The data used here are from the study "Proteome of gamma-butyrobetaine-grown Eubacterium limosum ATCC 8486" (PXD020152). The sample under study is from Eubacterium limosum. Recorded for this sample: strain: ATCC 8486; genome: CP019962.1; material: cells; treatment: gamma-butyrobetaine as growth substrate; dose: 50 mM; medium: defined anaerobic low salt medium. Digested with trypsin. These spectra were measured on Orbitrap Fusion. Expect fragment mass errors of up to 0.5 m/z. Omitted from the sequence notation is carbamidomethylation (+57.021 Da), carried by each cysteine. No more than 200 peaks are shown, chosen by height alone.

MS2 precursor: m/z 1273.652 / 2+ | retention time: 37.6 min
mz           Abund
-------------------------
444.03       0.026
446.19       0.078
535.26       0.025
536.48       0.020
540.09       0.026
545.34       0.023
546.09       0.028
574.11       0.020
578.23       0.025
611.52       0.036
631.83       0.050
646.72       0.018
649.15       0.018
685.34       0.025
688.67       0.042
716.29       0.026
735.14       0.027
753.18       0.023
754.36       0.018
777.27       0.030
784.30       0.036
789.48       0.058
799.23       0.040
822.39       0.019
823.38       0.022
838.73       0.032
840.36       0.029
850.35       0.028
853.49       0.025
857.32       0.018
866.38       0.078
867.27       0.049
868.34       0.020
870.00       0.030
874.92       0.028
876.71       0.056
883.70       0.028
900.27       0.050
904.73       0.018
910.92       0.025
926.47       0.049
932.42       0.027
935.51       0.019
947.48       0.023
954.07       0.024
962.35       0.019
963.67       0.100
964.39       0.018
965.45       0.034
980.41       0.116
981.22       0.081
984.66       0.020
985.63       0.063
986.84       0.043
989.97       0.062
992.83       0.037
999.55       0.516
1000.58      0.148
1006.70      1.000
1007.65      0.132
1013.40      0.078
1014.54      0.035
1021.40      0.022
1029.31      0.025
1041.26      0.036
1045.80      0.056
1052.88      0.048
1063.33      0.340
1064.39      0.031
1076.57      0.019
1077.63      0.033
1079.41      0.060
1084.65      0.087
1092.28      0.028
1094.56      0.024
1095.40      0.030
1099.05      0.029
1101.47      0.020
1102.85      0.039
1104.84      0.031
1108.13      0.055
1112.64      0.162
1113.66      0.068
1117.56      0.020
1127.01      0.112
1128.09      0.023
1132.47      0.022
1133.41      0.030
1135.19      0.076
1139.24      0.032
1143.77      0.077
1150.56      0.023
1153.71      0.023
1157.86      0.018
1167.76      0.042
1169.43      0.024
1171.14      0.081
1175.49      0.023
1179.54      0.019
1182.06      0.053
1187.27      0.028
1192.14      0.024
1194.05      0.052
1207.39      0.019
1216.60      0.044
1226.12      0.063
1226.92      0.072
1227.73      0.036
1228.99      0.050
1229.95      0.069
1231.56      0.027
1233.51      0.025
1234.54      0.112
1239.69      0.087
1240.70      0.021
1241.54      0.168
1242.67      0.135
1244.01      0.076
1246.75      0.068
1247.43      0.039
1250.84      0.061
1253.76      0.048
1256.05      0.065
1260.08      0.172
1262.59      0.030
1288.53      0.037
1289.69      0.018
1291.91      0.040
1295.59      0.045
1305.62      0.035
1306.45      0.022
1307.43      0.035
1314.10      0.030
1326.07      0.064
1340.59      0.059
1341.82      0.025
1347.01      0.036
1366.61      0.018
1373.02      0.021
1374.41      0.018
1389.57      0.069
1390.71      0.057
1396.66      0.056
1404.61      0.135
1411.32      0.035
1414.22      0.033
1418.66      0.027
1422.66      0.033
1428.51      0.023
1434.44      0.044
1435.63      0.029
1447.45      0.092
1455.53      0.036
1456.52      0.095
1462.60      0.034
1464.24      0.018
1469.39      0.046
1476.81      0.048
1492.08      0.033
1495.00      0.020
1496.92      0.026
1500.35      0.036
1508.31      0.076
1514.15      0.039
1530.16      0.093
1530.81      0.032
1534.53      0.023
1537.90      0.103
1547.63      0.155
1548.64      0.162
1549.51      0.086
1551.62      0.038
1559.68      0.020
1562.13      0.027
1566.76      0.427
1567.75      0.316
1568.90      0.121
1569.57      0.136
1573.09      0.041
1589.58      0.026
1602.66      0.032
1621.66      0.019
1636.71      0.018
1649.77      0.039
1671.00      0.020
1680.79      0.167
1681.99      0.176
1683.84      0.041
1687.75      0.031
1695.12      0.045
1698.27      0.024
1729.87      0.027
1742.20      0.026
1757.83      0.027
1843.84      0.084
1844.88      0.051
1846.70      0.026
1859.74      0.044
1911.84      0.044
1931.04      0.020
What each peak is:
789.48	y7
999.55	y9 +PI
1112.64	y10 +I
1241.54	y11 +E
1340.59	y12 +V
1566.76	y14 +PE
1680.79	y15 +N
1843.84	y16 +Y
1006.70	y18^2 +PA
1063.33	y19^2 +I
535.26	b4
866.38	b7 +PAY
980.41	b8 +N
1305.62	b11 +PEV
1547.63	b13 +EI
1757.83	b15 +PI
1548.64	y14-H2O
1288.53	b11-NH3
867.27	b7 13C
981.22	b8 13C
1000.58	y9 13C
1113.66	y10 13C
1242.67	y11 13C
1289.69	b11-NH3 13C
1306.45	b11 13C
1549.51	y14-H2O 13C
1567.75	y14 13C
1681.99	y15 13C
1844.88	y16 13C
Shortlist:
1) EYEIPAYNPEVEIPITGEILEK | high
Molecular formula: C117H180N24O39; Theoretical neutral mass: 2545.2840 Da; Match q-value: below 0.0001; Protein: Uncharacterized protein (B2M23_00660, A0AAC9QR19); Protein's organism: Eubacterium limosum; Observed mass: 2545.289 Da; Stretches of unproven order: E1-E3, P5-A6, P9-E10, P14-I15, T16-K22